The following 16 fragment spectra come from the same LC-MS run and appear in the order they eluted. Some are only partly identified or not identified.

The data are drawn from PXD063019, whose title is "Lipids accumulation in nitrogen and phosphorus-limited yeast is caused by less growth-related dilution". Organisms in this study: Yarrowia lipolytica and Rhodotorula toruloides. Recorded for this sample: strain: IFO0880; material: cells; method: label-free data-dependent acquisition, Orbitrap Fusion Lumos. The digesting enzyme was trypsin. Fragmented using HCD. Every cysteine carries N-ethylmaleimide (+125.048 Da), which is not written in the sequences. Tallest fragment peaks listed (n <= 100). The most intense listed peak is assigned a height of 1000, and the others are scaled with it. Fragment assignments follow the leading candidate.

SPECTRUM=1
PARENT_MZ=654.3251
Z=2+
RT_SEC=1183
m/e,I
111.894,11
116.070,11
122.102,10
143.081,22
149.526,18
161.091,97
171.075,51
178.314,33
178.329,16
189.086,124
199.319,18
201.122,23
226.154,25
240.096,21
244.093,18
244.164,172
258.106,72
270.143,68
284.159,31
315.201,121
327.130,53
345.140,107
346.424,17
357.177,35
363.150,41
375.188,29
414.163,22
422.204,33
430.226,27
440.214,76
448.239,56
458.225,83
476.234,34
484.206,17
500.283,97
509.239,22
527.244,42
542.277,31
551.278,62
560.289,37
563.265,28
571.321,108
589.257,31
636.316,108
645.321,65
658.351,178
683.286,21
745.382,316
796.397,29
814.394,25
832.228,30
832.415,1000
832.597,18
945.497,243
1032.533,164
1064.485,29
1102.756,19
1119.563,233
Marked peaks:
244.16	y2 +PK
315.20	y3 +A
500.28	y5 +GQ
571.32	y6 +A
658.35	y7 +S
745.38	y8 +S
832.42	y9 +S
945.50	y10 +L
1032.53	y11 +S
1119.56	y12 +S
560.29	y12²⁺
189.09	b2 +TS
363.15	b4 +SS
476.23	b5 +L
563.27	b6 +S
1064.49	b12
226.15	y2-H2O
551.28	y12-H2O²⁺
171.08	b2-H2O
258.11	b3-H2O
345.14	b4-H2O
458.23	b5-H2O
161.09	a2
448.24	a5
645.32	precursor-H2O²⁺
201.12	internal SL
375.19	internal SSSL
Sequence: TSSSLSSSAGQAPK
Estimated confidence: firm

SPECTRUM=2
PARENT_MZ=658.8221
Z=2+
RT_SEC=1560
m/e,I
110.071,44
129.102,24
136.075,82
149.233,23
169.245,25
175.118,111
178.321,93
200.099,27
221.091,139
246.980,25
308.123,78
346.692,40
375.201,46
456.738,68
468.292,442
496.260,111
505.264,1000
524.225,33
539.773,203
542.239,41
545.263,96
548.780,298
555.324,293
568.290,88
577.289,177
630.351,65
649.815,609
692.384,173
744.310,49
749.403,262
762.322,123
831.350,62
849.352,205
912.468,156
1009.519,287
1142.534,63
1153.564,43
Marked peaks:
175.12	y1 +R
468.29	y4 +PPV
555.32	y5 +S
692.38	y6 +H
346.69	y6²⁺
749.40	y7 +G
375.20	y7²⁺
912.47	y8 +Y
456.74	y8²⁺
1009.52	y9 +P
505.26	y9²⁺
548.78	y10²⁺ +S
1153.56	y11 +G
577.29	y11²⁺
221.09	b2 +YG
308.12	b3 +S
762.32	b7
849.35	b8 +S
1142.53	b11 +PPV
496.26	y9-H2O²⁺
539.77	y10-H2O²⁺
568.29	y11-H2O²⁺
744.31	b7-H2O
831.35	b8-H2O
649.82	precursor-H2O²⁺
110.07	imm(H)
136.08	imm(Y)
Sequence: YGSPYGHSPPVR
Estimated confidence: firm

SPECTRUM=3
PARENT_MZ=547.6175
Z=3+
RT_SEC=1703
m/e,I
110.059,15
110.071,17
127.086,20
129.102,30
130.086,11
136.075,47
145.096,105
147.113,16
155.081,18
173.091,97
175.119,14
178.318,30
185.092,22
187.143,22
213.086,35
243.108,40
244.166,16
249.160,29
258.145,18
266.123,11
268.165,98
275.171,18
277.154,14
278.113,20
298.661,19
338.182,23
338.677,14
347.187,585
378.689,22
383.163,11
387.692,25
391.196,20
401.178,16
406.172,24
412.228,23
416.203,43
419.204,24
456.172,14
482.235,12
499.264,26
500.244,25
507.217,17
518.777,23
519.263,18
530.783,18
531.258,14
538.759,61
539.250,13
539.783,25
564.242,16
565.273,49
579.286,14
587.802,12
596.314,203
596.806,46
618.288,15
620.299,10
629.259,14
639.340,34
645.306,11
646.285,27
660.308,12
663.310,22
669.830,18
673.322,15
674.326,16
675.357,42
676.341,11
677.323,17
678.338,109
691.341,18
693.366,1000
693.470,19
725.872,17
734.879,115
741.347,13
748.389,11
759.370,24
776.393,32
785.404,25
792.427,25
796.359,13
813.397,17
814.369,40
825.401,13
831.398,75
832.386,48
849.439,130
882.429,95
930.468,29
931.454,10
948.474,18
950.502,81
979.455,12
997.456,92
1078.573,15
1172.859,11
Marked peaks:
147.11	y1 +K
275.17	y2 +Q
412.23	y3 +H
499.26	y4 +S
596.31	y5 +P
298.66	y5²⁺
693.37	y6 +P
347.19	y6²⁺
792.43	y7 +V
950.50	y9 +TG
1078.57	y10 +Q
539.78	y10²⁺
596.81	y11²⁺ +N
678.34	y12²⁺ +Y
734.88	y13²⁺ +L
785.40	y14²⁺ +T
173.09	b2 +AT
691.34	b6
948.47	b9 +TGV
129.10	y1-H2O
130.09	y1-NH3
258.15	y2-NH3
482.24	y4-NH3
579.29	y5-NH3
675.36	y6-H2O
676.34	y6-NH3
338.18	y6-H2O²⁺
338.68	y6-NH3²⁺
530.78	y10-H2O²⁺
587.80	y11-H2O²⁺
669.83	y12-NH3²⁺
725.87	y13-H2O²⁺
776.39	y14-H2O²⁺
155.08	b2-H2O
268.17	b3-H2O
673.32	b6-H2O
831.40	b8-H2O
832.39	b8-NH3
930.47	b9-H2O
931.45	b9-NH3
145.10	a2
185.09	internal PS
243.11	internal NQ
249.16	internal LY-CO
266.12	internal HQ
277.15	internal LY
278.11	internal YN
391.20	internal LYN
401.18	internal NQTG
406.17	internal YNQ
419.20	internal PPSH
507.22	internal YNQT
110.07	imm(H)
136.08	imm(Y)
Sequence: ATLYNQTGVPPSHQK
Estimated confidence: firm

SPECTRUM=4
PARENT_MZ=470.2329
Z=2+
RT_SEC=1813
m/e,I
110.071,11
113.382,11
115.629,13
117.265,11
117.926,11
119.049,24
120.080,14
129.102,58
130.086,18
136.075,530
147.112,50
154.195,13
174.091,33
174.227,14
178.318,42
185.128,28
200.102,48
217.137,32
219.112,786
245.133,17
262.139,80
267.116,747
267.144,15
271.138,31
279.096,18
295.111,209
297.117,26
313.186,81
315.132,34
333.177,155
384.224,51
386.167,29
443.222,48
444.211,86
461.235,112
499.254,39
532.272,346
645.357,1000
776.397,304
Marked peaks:
147.11	y1 +K
262.14	y2 +D
333.18	y3 +A
461.24	y4 +Q
532.27	y5 +A
645.36	y6 +L
776.40	y7 +M
295.11	b2 +YM
129.10	y1-H2O
130.09	y1-NH3
443.22	y4-H2O
444.21	y4-NH3
267.12	a2
185.13	internal LA
200.10	internal AQ
217.14	internal ML-CO
245.13	internal ML
271.14	internal AQA
313.19	internal LAQ
315.13	internal QAD
384.22	internal LAQA
386.17	internal AQAD
136.08	imm(Y)
Sequence: YMLAQADK
Estimated confidence: firm

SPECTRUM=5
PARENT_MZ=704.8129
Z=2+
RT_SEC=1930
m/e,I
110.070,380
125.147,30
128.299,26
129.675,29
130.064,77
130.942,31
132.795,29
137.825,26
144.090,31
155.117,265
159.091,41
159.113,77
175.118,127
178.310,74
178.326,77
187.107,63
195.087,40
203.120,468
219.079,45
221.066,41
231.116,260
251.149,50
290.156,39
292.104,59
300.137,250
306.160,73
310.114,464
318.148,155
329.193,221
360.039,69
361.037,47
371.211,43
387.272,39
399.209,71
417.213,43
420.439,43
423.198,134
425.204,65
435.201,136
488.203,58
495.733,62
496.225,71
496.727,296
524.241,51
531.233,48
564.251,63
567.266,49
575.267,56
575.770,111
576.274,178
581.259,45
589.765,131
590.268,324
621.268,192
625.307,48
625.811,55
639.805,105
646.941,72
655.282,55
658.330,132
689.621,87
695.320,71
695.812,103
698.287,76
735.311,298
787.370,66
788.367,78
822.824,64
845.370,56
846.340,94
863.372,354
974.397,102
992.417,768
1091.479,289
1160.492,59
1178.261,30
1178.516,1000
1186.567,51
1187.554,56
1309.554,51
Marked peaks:
175.12	y1 +R
306.16	y2 +M
435.20	y3 +E
564.25	y4 +E
621.27	y5 +G
735.31	y6 +N
863.37	y7 +Q
992.42	y8 +E
1091.48	y9 +V
1178.52	y10 +S
589.77	y10²⁺
1309.55	y11 +M
655.28	y11²⁺
231.12	b2 +VM
318.15	b3 +S
417.21	b4 +V
788.37	b7 +EQN
845.37	b8 +G
846.34	y7-NH3
974.40	y8-H2O
488.20	y8-NH3²⁺
1160.49	y10-H2O
300.14	b3-H2O
399.21	b4-H2O
203.12	a2
290.16	a3
695.81	precursor-H2O²⁺
159.11	internal SV-CO
187.11	internal SV
219.08	internal MS
Sequence: VMSVEQNGEEMR
Estimated confidence: firm

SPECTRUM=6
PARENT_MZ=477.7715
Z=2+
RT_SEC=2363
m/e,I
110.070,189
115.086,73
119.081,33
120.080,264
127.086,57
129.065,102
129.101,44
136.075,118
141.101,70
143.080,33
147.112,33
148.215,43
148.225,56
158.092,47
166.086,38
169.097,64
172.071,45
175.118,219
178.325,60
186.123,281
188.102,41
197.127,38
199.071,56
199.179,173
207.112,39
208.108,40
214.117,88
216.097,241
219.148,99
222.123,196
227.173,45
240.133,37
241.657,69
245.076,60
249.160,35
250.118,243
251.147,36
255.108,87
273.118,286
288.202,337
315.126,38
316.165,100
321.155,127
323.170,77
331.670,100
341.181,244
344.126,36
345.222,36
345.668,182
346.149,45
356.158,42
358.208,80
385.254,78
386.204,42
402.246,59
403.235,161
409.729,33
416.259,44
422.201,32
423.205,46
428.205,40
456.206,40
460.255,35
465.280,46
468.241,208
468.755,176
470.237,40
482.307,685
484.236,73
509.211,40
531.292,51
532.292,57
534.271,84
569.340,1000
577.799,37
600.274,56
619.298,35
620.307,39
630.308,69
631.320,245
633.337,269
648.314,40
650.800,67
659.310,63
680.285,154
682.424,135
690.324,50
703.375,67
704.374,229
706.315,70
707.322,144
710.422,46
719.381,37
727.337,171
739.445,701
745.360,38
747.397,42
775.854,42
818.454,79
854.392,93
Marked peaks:
175.12	y1 +R
288.20	y2 +L
385.25	y3 +P
482.31	y4 +P
241.66	y4²⁺
569.34	y5 +S
682.42	y6 +L
739.45	y7 +G
216.10	b2 +TN
273.12	b3 +G
386.20	b4 +L
158.09	y1-NH3
465.28	y4-NH3
199.07	b2-NH3
255.11	b3-H2O
456.21	b5-NH3
188.10	a2
358.21	a4
Sequence: TNGLSPPLR
Estimated confidence: firm

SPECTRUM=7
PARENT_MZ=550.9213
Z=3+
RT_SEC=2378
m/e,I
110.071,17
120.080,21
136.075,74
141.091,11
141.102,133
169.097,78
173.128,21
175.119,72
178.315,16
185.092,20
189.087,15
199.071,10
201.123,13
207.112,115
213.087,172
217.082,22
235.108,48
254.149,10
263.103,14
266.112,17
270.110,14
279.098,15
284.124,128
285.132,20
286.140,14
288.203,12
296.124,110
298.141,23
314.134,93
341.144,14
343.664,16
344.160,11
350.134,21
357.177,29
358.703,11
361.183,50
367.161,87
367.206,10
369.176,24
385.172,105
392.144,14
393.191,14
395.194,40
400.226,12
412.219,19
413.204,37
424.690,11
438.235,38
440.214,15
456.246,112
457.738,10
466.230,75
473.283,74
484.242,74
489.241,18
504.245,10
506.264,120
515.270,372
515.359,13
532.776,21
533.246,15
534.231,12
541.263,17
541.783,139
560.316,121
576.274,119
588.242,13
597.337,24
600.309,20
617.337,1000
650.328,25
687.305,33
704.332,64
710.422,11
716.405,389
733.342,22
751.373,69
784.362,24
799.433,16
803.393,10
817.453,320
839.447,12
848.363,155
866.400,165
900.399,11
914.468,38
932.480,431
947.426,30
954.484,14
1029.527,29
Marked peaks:
175.12	y1 +R
361.18	y3 +GE
489.24	y4 +Q
576.27	y5 +S
704.33	y6 +Q
803.39	y7 +V
285.13	b2 +FH
848.36	b7
947.43	b8 +V
344.16	y3-NH3
687.31	y6-NH3
343.66	y6-H2O²⁺
110.07	imm(H)
120.08	imm(F)
136.08	imm(Y)
Sequence: FHGIDYDVQSQGER
Estimated confidence: good

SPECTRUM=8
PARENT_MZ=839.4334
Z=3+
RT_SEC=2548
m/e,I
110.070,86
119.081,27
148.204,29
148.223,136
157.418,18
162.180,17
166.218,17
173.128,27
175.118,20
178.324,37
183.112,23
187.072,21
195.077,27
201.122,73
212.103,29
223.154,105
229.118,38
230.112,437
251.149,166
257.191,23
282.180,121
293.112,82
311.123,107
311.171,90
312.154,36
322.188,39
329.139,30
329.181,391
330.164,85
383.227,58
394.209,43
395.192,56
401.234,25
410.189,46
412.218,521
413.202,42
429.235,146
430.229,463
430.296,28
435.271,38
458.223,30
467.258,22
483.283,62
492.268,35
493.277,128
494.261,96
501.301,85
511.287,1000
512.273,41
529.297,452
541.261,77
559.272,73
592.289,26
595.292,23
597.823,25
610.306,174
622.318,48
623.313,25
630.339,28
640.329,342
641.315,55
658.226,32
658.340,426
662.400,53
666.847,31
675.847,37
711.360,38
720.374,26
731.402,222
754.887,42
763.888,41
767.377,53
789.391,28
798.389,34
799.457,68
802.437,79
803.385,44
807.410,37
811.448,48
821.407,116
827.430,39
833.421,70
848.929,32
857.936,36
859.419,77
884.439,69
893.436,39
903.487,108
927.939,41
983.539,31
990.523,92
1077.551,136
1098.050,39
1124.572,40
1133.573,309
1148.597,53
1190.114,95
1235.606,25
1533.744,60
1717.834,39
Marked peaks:
175.12	y1 +R
731.40	y7
802.44	y8 +A
903.49	y9 +T
990.52	y10 +S
1077.55	y11 +S
1148.60	y12 +A
1235.61	y13 +S
1533.74	y16 +PNS
767.38	y16²⁺
1717.83	y18 +PS
859.42	y18²⁺
927.94	y19²⁺ +H
1098.05	y22²⁺ +ILN
1133.57	y23²⁺ +A
1190.11	y24²⁺ +L
251.15	b2 +HL
322.19	b3 +A
435.27	b4 +I
662.40	b6 +LN
799.46	b7 +H
983.54	b9 +PS
492.27	b9²⁺
597.82	b11²⁺ +PN
720.37	b14²⁺ +SSA
763.89	b15²⁺ +S
807.41	b16²⁺ +S
857.94	b17²⁺ +T
893.44	b18²⁺ +A
1124.57	y23-H2O²⁺
675.85	b13-H2O²⁺
711.36	b14-H2O²⁺
754.89	b15-H2O²⁺
798.39	b16-H2O²⁺
848.93	b17-H2O²⁺
884.44	b18-H2O²⁺
223.15	a2
833.42	precursor-H2O³⁺
110.07	imm(H)
Sequence: HLAILNHPSPNSSASSTAPSSTLAR
Estimated confidence: firm

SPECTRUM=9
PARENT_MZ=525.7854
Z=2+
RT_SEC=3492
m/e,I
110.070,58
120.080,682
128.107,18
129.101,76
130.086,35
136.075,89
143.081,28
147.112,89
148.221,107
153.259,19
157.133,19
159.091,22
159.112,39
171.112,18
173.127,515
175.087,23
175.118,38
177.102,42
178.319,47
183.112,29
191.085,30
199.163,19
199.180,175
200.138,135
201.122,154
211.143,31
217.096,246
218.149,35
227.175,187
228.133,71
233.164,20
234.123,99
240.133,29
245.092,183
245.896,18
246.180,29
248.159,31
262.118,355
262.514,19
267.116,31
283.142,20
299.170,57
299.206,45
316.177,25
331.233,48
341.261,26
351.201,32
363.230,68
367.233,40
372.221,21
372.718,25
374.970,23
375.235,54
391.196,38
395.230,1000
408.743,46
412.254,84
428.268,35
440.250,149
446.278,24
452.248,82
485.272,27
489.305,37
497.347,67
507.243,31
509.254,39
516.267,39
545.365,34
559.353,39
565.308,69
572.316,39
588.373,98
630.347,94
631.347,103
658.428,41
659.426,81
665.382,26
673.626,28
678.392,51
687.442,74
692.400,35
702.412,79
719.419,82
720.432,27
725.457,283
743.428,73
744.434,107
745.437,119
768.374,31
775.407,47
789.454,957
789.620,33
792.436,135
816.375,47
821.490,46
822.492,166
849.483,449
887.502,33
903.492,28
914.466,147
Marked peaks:
147.11	y1 +K
218.15	y2 +A
331.23	y3 +L
545.37	y5 +TL
692.40	y6 +M(+15.99)
789.45	y7 +P
395.23	y7²⁺
903.49	y8 +N
452.25	y8²⁺
262.12	b2 +FN
129.10	y1-H2O
130.09	y1-NH3
200.14	y2-H2O
201.12	y2-NH3
725.46	y7-CH4SO
363.23	y7-CH4SO²⁺
245.09	b2-NH3
234.12	a2
120.08	imm(F)
Sequence: FNPM(+15.99)TLLAK
Estimated confidence: firm
Probable second peptide in the scan: NLYVIAVTR (2+, m/z 524.81): y1 175.12, b2 228.13, y3 375.24, b3 391.20, y5 559.35, y7 821.49

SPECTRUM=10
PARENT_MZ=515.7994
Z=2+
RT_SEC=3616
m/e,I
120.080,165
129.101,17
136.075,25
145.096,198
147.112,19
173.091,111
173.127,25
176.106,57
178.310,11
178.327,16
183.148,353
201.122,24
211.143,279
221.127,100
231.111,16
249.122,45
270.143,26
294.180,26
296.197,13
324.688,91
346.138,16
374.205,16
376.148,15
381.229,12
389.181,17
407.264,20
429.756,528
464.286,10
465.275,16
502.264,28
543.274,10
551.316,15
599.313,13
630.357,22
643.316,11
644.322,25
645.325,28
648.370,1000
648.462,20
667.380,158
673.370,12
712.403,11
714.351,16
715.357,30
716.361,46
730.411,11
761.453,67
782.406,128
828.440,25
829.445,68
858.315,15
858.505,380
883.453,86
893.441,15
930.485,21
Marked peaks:
147.11	y1 +K
407.26	y3 +FL
464.29	y4 +G
551.32	y5 +S
648.37	y6 +P
324.69	y6²⁺
761.45	y7 +L
381.23	y7²⁺
858.51	y8 +P
429.76	y8²⁺
465.28	y9²⁺ +A
173.09	b2 +TA
270.14	b3 +P
129.10	y1-H2O
630.36	y6-H2O
145.10	a2
183.15	internal PL-CO
211.14	internal PL
389.18	internal PSGF
502.26	internal PSGFL
599.31	internal PLPSGF
120.08	imm(F)
Sequence: TAPLPSGFLK
Estimated confidence: firm

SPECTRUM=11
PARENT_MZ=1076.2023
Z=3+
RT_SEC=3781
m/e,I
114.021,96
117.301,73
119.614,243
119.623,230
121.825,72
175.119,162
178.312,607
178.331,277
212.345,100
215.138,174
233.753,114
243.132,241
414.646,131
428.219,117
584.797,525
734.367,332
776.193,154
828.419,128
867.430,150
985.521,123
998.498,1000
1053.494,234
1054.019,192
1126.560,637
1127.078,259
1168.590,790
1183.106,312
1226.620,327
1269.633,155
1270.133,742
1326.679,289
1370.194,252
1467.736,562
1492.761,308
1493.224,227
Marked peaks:
175.12	y1 +R
867.43	y8
1168.59	y11 +PGF
584.80	y11²⁺
1269.63	y12 +T
1467.74	y14 +PT
734.37	y14²⁺
828.42	y16²⁺ +ST
998.50	y20²⁺
1126.56	y23²⁺ +GAQ
1183.11	y24²⁺ +L
1226.62	y25²⁺ +S
1270.13	y26²⁺ +S
1326.68	y27²⁺ +L
1370.19	y28²⁺ +S
1492.76	y31²⁺ +SSA
243.13	b2 +IE
1054.02	y21-NH3²⁺
215.14	a2
Sequence: IESSASLSSLGAQPSGVSTPTTPGFNSPIHGSR
Estimated confidence: good

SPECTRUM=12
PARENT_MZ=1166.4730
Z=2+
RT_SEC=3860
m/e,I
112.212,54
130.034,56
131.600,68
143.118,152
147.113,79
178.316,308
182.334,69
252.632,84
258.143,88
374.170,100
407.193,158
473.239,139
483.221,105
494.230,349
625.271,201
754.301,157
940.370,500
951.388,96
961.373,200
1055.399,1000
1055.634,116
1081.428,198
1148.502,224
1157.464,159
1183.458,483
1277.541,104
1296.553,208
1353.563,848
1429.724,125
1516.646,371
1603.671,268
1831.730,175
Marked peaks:
147.11	y1 +K
407.19	y3 +ME
494.23	y4 +S
625.27	y5 +M
754.30	y6 +E
940.37	y8 +GE
1055.40	y9 +D
1183.46	y10 +Q
1296.55	y11 +L
1353.56	y12 +G
1516.65	y13 +Y
1603.67	y14 +S
1831.73	y15 +C
1081.43	y19²⁺
1277.54	b12
258.14	y2-H2O
483.22	b6-H2O
961.37	b9-H2O
143.12	a2
1157.46	precursor-H2O²⁺
Sequence: GIGDGTCSYGLQDGEEMSMEK
Estimated confidence: firm

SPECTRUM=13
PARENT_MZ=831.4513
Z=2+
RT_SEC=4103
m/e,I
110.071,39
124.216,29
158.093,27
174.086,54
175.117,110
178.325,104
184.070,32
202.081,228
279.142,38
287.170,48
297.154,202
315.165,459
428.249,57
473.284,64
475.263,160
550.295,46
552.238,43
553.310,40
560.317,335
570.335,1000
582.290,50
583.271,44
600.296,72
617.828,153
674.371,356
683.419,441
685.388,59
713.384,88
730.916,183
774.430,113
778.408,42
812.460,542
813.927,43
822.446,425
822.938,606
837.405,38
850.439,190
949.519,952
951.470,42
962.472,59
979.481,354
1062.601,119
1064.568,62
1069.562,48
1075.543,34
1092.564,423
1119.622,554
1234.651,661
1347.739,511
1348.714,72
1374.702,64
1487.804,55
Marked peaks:
175.12	y1 +R
473.28	y4 +GQI
570.34	y5 +P
683.42	y6 +L
812.46	y7 +E
949.52	y8 +H
475.26	y8²⁺
1062.60	y9 +L
1119.62	y10 +G
560.32	y10²⁺
1234.65	y11 +D
617.83	y11²⁺
1347.74	y12 +I
674.37	y12²⁺
730.92	y13²⁺ +I
774.43	y14²⁺ +S
202.08	b2 +NS
315.17	b3 +I
428.25	b4 +I
600.30	b6 +DG
713.38	b7 +L
850.44	b8 +H
979.48	b9 +E
1092.56	b10 +L
1374.70	b13 +PGQ
158.09	y1-NH3
553.31	y5-NH3
184.07	b2-H2O
297.15	b3-H2O
582.29	b6-H2O
583.27	b6-NH3
1075.54	b10-NH3
174.09	a2
287.17	a3
685.39	a7
1064.57	a10
822.45	precursor-H2O²⁺
822.94	precursor-NH3²⁺
110.07	imm(H)
Sequence: NSIIDGLHELPGQIR
Estimated confidence: firm

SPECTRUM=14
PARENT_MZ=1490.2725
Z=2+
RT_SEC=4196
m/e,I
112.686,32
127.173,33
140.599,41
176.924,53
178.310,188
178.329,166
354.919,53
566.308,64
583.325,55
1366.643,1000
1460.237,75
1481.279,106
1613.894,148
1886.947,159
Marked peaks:
1366.64	y13
1886.95	y19
583.33	b6
1613.89	b18
1481.28	precursor-H2O²⁺
Sequence: QQALAASVGGPLPGPGLVPPQGPNTNSNANR
Estimated confidence: tentative

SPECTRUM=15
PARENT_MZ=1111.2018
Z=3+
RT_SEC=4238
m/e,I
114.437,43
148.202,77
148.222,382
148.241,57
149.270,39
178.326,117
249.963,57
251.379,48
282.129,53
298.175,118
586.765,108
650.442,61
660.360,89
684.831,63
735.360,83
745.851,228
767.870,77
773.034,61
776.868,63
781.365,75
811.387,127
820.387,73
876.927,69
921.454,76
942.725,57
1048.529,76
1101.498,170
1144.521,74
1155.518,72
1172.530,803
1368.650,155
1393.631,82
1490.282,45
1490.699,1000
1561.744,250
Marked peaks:
660.36	y6
1048.53	y9 +TTW
1393.63	y12 +SEE
1490.70	y13 +P
745.85	y13²⁺
1561.74	y14 +A
781.37	y14²⁺
1101.50	b9
1172.53	b10 +A
586.77	b10²⁺
1368.65	b12 +PV
684.83	b12²⁺
735.36	b13²⁺ +T
921.45	b17²⁺
1155.52	b10-NH3
776.87	b14-H2O²⁺
820.39	b15-H2O²⁺
876.93	b16-H2O²⁺
298.18	internal PVT
Sequence: QAWREEETAAPVTTSLAPSEETTWALEEAK
Estimated confidence: good

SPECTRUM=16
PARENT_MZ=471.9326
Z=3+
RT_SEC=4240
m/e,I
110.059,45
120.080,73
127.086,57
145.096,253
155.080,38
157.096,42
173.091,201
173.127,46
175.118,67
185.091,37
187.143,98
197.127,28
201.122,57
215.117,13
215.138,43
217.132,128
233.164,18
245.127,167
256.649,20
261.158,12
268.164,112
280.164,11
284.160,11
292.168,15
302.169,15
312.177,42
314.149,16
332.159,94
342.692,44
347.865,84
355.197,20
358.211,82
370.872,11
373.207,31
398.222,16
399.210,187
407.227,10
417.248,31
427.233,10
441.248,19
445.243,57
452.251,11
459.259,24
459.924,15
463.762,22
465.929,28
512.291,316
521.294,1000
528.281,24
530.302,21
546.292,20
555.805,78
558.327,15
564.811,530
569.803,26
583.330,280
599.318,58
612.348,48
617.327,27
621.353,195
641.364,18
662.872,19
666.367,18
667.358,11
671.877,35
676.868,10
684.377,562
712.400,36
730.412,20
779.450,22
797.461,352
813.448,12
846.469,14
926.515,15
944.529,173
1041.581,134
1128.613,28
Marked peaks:
175.12	y1 +R
312.18	y2 +H
399.21	y3 +S
512.29	y4 +L
256.65	y4²⁺
583.33	y5 +A
292.17	y5²⁺
684.38	y6 +T
342.69	y6²⁺
797.46	y7 +L
944.53	y8 +F
1041.58	y9 +P
521.29	y9²⁺
1128.61	y10 +S
564.81	y10²⁺
621.35	y11²⁺ +L
671.88	y12²⁺ +T
173.09	b2 +AT
373.21	b4 +LS
617.33	b6 +PF
730.41	b7 +L
666.37	y6-H2O
779.45	y7-H2O
926.52	y8-H2O
463.76	y8-H2O²⁺
555.81	y10-H2O²⁺
612.35	y11-H2O²⁺
662.87	y12-H2O²⁺
155.08	b2-H2O
268.16	b3-H2O
355.20	b4-H2O
452.25	b5-H2O
599.32	b6-H2O
712.40	b7-H2O
813.45	b8-H2O
145.10	a2
465.93	precursor-H2O³⁺
157.10	internal SP-CO
173.13	internal LS-CO
185.09	internal SP
187.14	internal TL-CO
197.13	internal TL-H2O
201.12	internal LS
215.14	internal TL
217.13	internal PF-CO
233.16	internal FL-CO
245.13	internal PF
261.16	internal FL
284.16	internal TLS-H2O
302.17	internal TLS
314.15	internal SPF-H2O
332.16	internal SPF
358.21	internal PFL
445.24	internal LSPF
459.26	internal PFLT
120.08	imm(F)
Sequence: ATLSPFLTALSHR
Estimated confidence: firm